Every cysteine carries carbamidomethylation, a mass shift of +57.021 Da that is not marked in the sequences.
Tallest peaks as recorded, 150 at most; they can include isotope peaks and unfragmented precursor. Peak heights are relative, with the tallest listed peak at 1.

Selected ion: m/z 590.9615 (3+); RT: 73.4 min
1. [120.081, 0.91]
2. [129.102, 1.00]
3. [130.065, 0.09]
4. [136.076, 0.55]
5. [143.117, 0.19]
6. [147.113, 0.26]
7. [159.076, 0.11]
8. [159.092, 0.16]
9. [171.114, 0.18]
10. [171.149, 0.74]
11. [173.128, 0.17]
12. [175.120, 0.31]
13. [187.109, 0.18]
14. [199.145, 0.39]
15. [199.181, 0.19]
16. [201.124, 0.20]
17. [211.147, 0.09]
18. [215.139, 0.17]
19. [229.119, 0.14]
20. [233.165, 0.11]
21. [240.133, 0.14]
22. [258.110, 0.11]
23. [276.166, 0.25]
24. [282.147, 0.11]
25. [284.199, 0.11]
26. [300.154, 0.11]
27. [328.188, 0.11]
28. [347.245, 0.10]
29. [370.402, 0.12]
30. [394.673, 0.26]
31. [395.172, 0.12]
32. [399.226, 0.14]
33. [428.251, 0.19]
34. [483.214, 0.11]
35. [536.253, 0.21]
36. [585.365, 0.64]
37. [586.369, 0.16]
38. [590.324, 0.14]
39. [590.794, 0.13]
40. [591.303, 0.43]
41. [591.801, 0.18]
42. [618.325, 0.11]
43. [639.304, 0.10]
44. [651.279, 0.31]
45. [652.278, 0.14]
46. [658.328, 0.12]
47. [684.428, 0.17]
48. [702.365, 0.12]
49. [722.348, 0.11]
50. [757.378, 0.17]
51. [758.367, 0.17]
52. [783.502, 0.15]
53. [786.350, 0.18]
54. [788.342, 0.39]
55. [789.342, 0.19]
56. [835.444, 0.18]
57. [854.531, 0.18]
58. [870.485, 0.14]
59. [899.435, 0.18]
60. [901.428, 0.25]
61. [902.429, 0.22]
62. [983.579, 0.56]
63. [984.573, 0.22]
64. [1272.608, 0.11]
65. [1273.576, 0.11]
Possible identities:
#1 KQELEEILHDMETR [firm]
Modifications: none
Monoisotopic mass: 1769.8618 Da
Explained intensity: 28%
Cleavages seen: 8 of 13
Observed mass: 1769.863 Da
Order taken from the database: K1-L4, M11-E12
Annotated peaks: 120.081 b2-18(2+), 175.120 y1, 240.133 b2-17, 276.166 y2, 394.673 y6(2+), 395.172 y6(2+) 13C, 536.253 y4, 618.325 b10(2+), 651.279 y5, 652.278 y5 13C, 757.378 b6, 788.342 y6, 789.342 y6 13C, 901.428 y7, 902.429 y7 13C, 1272.608 y10

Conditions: enzyme=trypsin. Spectrometer: Q Exactive HF.